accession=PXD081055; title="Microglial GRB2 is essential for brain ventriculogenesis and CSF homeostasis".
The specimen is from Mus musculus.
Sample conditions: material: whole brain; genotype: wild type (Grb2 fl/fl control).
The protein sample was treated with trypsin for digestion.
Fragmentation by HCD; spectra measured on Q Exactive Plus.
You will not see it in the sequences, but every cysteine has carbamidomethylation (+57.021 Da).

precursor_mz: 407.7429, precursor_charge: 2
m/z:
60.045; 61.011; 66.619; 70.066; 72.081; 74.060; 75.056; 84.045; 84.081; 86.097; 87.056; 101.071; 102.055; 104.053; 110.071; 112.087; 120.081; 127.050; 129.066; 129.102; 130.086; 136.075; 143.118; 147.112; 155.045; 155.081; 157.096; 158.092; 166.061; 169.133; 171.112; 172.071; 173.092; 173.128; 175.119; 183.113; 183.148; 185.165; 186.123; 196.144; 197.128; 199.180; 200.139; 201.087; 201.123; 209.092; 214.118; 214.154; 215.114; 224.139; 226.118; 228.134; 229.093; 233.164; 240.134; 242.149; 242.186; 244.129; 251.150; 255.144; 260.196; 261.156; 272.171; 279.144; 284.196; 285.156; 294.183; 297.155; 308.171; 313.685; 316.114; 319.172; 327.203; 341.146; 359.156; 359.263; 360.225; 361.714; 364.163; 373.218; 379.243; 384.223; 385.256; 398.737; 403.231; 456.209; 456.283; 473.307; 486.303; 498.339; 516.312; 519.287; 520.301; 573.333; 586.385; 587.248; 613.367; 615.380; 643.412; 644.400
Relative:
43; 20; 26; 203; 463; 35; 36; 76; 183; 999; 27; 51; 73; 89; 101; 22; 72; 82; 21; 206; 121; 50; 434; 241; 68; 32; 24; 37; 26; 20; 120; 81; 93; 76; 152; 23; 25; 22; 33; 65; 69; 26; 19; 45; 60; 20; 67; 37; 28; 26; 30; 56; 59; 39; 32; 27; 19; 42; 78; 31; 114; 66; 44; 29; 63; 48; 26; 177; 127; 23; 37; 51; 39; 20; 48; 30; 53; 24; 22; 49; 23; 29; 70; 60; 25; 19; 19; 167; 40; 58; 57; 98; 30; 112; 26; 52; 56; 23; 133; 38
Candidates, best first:
1. GNGINVLK (99%)
PTMs: none; Elemental formula: C35H63N11O11; Calculated monoisotopic mass: 813.4709 Da; Intensity explained: 41%; Bonds covered: 6 of 7; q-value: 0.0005; Observed mass: 813.471 Da
Assignments:
imm(V)	72.081
imm(K-NH3)	84.081
imm(L/I)	86.097
imm(N)	87.056
y1-H2O	129.102
y1-NH3	130.086
y1	147.112
b2-NH3	155.045
b2	172.071
b3	229.093
y2-H2O	242.186
y2	260.196
internal NGI	285.156
internal INV	327.203
y3	359.263
internal GINV	384.223
p-H2O²⁺	398.737
y4-NH3	456.283
y4	473.307
y5	586.385
y6	643.412